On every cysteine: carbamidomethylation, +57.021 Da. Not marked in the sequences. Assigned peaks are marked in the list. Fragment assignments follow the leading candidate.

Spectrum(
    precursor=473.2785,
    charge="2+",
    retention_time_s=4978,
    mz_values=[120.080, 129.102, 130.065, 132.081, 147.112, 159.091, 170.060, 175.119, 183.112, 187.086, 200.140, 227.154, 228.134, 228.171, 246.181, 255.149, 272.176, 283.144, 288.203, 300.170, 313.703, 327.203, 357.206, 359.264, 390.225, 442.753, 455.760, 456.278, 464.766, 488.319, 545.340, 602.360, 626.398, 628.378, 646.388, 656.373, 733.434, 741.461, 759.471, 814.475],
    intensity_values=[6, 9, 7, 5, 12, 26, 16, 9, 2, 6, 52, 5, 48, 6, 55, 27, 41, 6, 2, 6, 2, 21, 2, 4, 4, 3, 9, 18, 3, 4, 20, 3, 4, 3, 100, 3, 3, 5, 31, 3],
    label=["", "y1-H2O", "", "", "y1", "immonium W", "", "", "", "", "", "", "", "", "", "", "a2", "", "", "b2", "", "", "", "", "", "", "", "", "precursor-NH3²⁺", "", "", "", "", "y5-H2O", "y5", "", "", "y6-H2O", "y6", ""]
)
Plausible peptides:
1) WLNKEKK: favoured
Observed mass: 944.542 Da

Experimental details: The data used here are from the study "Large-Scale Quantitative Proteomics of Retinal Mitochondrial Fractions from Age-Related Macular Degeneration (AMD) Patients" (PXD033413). organism=Homo sapiens. Sample details: material: retinal pigment epithelium, organelle-enriched fraction; clinical group: early AMD (Minnesota Grading System stage 2). Digest: trypsin. Spectrometer: Orbitrap Fusion Lumos.